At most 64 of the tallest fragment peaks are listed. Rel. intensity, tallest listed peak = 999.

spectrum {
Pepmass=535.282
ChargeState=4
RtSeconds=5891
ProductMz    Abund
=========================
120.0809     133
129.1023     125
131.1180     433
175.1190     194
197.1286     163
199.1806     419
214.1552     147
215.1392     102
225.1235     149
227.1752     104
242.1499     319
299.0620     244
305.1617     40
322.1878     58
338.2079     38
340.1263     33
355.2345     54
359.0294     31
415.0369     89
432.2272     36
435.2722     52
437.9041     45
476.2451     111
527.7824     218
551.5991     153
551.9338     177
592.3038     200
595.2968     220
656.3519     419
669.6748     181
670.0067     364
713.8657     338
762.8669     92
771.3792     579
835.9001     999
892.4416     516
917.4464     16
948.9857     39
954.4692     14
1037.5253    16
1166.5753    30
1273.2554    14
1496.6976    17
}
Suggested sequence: LQLLEDDKENRYWIFR
P(correct): 0.99
Runners-up: none
PTMs: none | Chemical formula: C98H148N26O28 | Cleavages seen: 11 of 15 | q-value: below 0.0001 | Observed mass: 2137.099 Da | Order taken from the database: L1-Q2, N10-W13
Annotation:
  120.0809 imm F
  175.1190 y1
  199.1806 int LL-CO
  214.1552 a2
  225.1235 b2-NH3
  227.1752 int LL
  242.1499 b2
  305.1617 y2-NH3
  322.1878 y2
  338.2079 b3-NH3
  355.2345 b3
  435.2722 y3
  437.9041 y9+++
  476.2451 y10+++
  527.7824 y7++
  592.3038 y8++
  595.2968 y13+++
  656.3519 y9++
  713.8657 y10++
  762.8669 y11-NH3++
  771.3792 y11++
  835.9001 y12++
  892.4416 y13++
  948.9857 y14++
  1037.5253 y7-NH3
  1166.5753 y8-NH3

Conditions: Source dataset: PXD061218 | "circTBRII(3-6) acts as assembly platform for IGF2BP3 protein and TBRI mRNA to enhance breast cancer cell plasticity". This sample is of Homo sapiens origin. Recorded for this sample: strain: MDA-MB-231; material: cell lysate; extract: RNA pull-down with biotinylated antisense probe, on-bead tryptic digest. Proteolytic enzyme: trypsin. The peptide ions were fragmented by HCD; the mass spectrometer was Orbitrap Exploris 480.